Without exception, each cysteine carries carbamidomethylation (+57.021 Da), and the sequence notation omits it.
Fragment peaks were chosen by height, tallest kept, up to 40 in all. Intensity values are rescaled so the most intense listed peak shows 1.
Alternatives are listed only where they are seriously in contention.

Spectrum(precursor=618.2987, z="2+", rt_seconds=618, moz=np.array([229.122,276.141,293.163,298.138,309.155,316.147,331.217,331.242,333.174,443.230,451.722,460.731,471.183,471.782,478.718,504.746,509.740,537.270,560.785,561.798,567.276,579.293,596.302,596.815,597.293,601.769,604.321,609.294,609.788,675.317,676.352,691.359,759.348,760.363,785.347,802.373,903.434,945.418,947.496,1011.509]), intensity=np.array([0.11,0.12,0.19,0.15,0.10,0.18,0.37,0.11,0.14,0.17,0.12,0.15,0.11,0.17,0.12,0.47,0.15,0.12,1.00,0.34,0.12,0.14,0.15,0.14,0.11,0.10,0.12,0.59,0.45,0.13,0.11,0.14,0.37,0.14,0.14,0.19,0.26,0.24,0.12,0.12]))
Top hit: DISTQSSGERR
Estimated probability: 99%
Formula: C47H82N18O21; Mass error: -5.9 ppm; Intensity explained: 48%; Bond coverage: 6 of 10; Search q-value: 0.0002; Observed mass: 1234.583 Da; Residues whose order the peaks leave open: T4-Q5, S7-E9
Peaks accounted for: {"331.217": "y2", "604.321": "y5", "691.359": "y6", "460.731": "y8^2", "560.785": "y10^2", "229.122": "b2", "316.147": "b3", "443.230": "y3-NH3", "802.373": "y7-NH3", "903.434": "y8-NH3", "451.722": "y8-H2O^2", "298.138": "b3-H2O", "609.294": "precursor-H2O^2", "609.788": "precursor-NH3^2"}

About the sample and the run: Sample origin: Flavobacterium sp. F52. The sample: strain: DSM2064 (UW101); material: whole cells; medium: minimal A medium with glucose. The proteins underwent trypsin digestion. Data acquired on Orbitrap Fusion.